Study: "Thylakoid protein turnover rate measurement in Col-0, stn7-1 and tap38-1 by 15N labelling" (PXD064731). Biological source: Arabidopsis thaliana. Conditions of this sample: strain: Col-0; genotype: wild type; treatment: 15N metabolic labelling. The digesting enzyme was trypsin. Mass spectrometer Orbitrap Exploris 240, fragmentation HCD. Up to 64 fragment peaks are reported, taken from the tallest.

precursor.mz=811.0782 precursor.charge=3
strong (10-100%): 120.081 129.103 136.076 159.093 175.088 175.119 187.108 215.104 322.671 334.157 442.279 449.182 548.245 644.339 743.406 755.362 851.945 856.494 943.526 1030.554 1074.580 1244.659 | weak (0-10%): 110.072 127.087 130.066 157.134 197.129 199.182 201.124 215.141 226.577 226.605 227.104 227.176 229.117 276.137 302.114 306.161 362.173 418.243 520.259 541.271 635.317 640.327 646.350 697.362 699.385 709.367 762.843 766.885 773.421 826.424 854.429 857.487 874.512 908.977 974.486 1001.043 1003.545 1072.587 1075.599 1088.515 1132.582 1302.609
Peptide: FWDVPESLNVDVSSLVPESGVR
Assignment confidence: near certain, 99%
Mods: none | Bonds covered: 13 of 21 | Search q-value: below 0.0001 | Neutral mass: 2430.213 Da | Residues whose order the peaks leave open: F1-W2, P5-N9, P17-E18, S19-V21
Peaks accounted for: 120.081: imm(F); 159.093: imm(W); 175.119: y1; 187.108: int VS; 197.129: int VP; 201.124: int SL; 215.104: int DV; 227.104: int PE; 302.114: int WD; 306.161: a2; 322.671: y6++; 334.157: b2; 418.243: y4; 449.182: b3; 520.259: a4; 548.245: b4; 644.339: y6; 743.406: y7; 856.494: y8; 943.526: y9; 1030.554: y10; 1088.515: b9; 1244.659: y12; 1302.609: b11